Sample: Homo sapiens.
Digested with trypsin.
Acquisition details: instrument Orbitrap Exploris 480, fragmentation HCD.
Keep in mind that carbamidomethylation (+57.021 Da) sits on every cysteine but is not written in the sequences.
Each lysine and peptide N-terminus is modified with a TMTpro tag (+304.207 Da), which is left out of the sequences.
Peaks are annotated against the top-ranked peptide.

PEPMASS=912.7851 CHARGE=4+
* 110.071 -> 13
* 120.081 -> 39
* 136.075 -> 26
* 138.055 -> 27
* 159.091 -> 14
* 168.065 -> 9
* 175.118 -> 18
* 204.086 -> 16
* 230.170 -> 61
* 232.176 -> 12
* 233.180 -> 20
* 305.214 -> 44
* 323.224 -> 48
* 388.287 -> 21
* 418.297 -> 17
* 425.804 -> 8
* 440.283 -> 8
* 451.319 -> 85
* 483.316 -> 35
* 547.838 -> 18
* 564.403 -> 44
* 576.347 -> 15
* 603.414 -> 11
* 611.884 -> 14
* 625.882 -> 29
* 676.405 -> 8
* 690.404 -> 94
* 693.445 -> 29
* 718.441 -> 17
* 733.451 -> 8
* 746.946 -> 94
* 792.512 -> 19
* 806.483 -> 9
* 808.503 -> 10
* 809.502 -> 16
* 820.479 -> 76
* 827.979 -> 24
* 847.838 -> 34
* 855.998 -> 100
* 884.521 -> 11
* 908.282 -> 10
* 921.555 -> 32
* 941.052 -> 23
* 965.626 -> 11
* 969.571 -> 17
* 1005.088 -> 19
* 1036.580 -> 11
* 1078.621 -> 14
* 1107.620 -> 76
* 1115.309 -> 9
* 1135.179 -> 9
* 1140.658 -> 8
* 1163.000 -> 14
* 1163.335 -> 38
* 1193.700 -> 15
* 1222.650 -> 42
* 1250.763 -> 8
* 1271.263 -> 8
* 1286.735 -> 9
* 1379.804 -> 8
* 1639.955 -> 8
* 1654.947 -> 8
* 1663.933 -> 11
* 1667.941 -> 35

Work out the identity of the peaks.
451.319 [y1 +K]; 564.403 [y2 +L]; 693.445 [y3 +E]; 792.512 [y4 +V]; 921.555 [y5 +E]; 1036.580 [y6 +D]; 1107.620 [y7 +A]; 1222.650 [y8 +N(deam)]; 1654.947 [y9 +K]; 827.979 [y9^2+]; 884.521 [y10^2+ +I]; 969.571 [y12^2+ +IG]; 1005.088 [y13^2+ +A]; 1078.621 [y14^2+ +F]; 418.297 [b1 +L]; 425.804 [b2^2+ +K]; 965.626 [b3 +D]; 483.316 [b3^2+]; 547.838 [b4^2+ +E]; 576.347 [b5^2+ +G]; 1250.763 [b6 +V]; 625.882 [b6^2+]; 1379.804 [b7 +E]; 690.404 [b7^2+]; 746.946 [b8^2+ +L]; 1639.955 [b9 +F]; 820.479 [b9^2+]; 855.998 [b10^2+ +A]; 941.052 [b12^2+ +IG]; 809.502 [b14^3+ +IK]; 1271.263 [b15^2+ +N(deam)]; 847.838 [b15^3+]; 908.282 [precursor-18^4+]; 603.414 [internal GIK]; 718.441 [internal GIKN(deam)]; 120.081 [immonium F]; 305.214 [whole tag]

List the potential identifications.
LKDEGVELFAIGIKN(deam)ADEVELK
Match probability: 99%